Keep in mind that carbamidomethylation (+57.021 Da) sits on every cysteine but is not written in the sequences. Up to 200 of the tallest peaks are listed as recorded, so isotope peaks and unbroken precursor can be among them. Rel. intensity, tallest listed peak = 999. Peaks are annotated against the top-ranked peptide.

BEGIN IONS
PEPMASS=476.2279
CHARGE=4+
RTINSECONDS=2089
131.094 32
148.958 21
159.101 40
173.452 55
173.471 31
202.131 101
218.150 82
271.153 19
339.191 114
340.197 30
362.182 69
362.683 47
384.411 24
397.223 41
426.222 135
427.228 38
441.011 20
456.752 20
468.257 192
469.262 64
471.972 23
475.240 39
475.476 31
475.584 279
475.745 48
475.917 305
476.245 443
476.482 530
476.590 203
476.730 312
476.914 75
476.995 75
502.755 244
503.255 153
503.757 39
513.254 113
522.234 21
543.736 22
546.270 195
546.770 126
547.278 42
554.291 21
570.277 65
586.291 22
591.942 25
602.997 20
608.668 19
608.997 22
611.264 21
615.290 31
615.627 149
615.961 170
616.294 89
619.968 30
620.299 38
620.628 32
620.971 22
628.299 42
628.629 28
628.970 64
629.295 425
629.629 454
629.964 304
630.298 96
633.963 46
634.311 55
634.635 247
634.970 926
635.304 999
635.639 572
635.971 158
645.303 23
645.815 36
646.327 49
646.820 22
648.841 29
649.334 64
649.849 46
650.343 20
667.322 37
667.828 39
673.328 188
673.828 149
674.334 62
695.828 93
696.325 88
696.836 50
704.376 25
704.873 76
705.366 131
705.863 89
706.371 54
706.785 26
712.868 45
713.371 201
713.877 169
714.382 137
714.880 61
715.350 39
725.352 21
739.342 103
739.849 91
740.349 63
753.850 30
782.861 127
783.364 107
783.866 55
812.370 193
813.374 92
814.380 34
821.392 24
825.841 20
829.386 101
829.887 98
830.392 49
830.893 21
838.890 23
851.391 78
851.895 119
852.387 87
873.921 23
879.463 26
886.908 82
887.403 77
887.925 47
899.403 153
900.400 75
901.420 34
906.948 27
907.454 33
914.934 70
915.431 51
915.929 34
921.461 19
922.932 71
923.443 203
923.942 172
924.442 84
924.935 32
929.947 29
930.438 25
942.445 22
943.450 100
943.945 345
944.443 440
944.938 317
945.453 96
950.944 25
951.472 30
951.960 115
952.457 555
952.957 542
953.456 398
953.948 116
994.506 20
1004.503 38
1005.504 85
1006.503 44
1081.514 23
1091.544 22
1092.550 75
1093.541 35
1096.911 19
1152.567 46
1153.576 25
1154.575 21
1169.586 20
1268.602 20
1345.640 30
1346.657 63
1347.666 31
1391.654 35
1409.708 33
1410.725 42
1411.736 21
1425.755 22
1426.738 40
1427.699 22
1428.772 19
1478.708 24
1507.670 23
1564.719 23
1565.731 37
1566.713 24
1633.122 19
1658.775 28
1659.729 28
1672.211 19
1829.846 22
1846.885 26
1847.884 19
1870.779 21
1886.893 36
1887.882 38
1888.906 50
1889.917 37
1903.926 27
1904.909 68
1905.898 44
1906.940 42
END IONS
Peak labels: 218.15 is y2 +AK | 586.29 is y6 | 131.09 is z1 +K | 202.13 is z2 +A | 339.19 is z3 +H | 426.22 is z4 +S | 513.25 is z5 +S | 570.28 is z6 +G | 1004.50 is z10 | 502.76 is z10++ | 1091.54 is z11 +S | 546.27 is z11++ | 753.85 is z15++ | 397.22 is c4 | 468.26 is c5 +A | 812.37 is c8 +CPS | 899.40 is c9 +S | 667.32 is c13++ | 695.83 is c14++ +G | 739.34 is c15++ +S | 1564.72 is c16 +S | 782.86 is c16++ | 851.39 is c17++ +H | 886.91 is c18++ +A | 340.20 is z3+H | 427.23 is z4+H | 1005.50 is z10+H | 1092.55 is z11+H | 634.64 is precursor+++ | 469.26 is c5 iso1 | 503.26 is z10++ iso1 | 503.76 is z10++ iso2 | 546.77 is z11++ iso1 | 667.83 is c13++ iso1 | 696.33 is c14++ iso1 | 739.85 is c15++ iso1 | 740.35 is c15++ iso2 | 783.36 is c16++ iso1 | 783.87 is c16++ iso2 | 813.37 is c8 iso1 | 814.38 is c8 iso2 | 851.90 is c17++ iso1 | 887.40 is c18++ iso1 | 900.40 is c9 iso1 | 1006.50 is z10+H iso1 | 1565.73 is c16 iso1
Shortlist:
1. QPPGACPSSLPSHGSSHAK (confidence 0.99)
Modifications: only the fixed ones; Precursor mass error: -1.3 ppm; Backbone bonds with an ion: 10 of 18; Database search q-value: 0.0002; Protein: Neuronal tyrosine-phosphorylated phosphoinositide-3-kinase adapter 2 (Nyap2, Q8BM65); Observed mass: 1900.882 Da; Stretches of unproven order: Q1-G4, C6-S8, L10-H13

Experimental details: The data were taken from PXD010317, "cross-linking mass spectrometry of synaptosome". The sample was sourced from Mus musculus. Synaptosomes/microsomes isolated by sucrose-gradient centrifugation, cross-linked with 1 mM DSSO, reduced, alkylated, Lys-C/trypsin digested, SCX fractionated; C18 reversed-phase LC on Orbitrap with CID-MS2-MS3-ETD-MS2 acquisition. Sample conditions: run type: fraction series; strain: C57BL/6; material: hippocampus; extract: synaptosome fraction; treatment: DSSO cross-linking; fraction: SCX fraction 18. The proteins were cleaved with trypsin. For these measurements the instrument was LTQ Orbitrap Elite and fragmentation was done by ETD.